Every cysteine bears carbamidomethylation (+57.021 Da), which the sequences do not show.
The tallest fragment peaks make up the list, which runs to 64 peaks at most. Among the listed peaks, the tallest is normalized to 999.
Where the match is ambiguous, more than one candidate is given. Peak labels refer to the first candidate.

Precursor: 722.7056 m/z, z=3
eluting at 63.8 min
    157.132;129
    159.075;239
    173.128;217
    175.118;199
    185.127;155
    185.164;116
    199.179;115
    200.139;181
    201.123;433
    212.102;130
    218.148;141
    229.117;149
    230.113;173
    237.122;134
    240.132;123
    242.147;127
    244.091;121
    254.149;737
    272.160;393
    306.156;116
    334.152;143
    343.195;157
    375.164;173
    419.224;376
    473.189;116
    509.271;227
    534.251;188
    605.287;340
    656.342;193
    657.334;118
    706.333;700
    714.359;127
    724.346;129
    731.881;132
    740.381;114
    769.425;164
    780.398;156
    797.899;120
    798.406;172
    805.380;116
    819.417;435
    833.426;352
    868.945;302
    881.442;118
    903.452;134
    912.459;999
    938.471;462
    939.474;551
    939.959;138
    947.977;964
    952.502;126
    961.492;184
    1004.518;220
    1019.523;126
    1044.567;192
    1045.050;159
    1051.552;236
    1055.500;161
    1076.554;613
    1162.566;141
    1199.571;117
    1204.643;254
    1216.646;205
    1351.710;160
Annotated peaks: y2 +AK = 218.148 | y4 +SN = 419.224 | y5 +D = 534.251 | y6 +A = 605.287 | y7 +T = 706.333 | y8 +L = 819.417 | y10 +SL = 1019.523 | y11 +G = 1076.554 | y12 +K = 1204.643 | y13 +F = 1351.710 | y14^2 +Q = 740.381 | y15^2 +D = 797.899 | y16^2 +A = 833.426 | y17^2 +A = 868.945 | y18^2 +S = 912.459 | y19^2 +A = 947.977 | y20^2 +I = 1004.518 | b2 +AS = 159.075 | b3 +I = 272.160 | b4 +A = 343.195 | y2-H2O = 200.139 | y2-NH3 = 201.123 | y14-NH3^2 = 731.881 | y18-H2O^2 = 903.452 | y19-NH3^2 = 939.474 | b3-H2O = 254.149 | int. IA-CO = 157.132 | int. IA = 185.127 | int. ASA-H2O = 212.102 | int. ASA = 230.113 | int. DQ = 244.091 | y15^2+i = 798.406
Leading candidate: ASIASAADQFKGSLLTADSNAK 0.99
PTMs: none
Explained intensity: 66%
Backbone bonds with an ion: 17 of 21
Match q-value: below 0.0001
From protein: Aconitate hydratase, mitochondrial (A0A7M7IW42)
Protein positions: 318-339
Neutral mass: 2165.095 Da
Order taken from the database: A1-S2, S13-L14, S19-N20, A21-K22

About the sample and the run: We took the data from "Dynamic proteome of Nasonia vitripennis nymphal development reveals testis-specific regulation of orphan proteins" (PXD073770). The sample analysed here came from Nasonia vitripennis. Peptides were generated by digestion with trypsin. Instrument: Q Exactive HF.